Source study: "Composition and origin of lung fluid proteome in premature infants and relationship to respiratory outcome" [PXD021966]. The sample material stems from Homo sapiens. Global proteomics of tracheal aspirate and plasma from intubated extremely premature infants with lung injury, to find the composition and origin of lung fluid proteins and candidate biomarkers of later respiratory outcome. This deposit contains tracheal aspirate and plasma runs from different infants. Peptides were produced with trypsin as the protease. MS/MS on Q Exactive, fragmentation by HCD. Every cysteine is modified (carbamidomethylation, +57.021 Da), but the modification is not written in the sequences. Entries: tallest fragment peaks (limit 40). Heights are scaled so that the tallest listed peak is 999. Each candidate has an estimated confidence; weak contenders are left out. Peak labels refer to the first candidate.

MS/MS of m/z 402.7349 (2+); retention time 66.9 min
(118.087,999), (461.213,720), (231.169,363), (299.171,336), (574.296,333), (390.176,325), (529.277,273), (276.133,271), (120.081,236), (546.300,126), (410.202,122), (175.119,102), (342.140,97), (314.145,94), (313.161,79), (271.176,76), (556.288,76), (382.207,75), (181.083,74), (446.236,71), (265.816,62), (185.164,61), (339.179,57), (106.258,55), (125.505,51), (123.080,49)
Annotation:
118.09	y1
461.21	b4
231.17	y2
299.17	int(NAL)
574.30	b5
390.18	b3
276.13	b2
120.08	F immonium
546.30	a5
314.15	int(QNA)
556.29	b5-H2O
Call: FQNALLV, probability 50%; else FQNALIV, probability 50%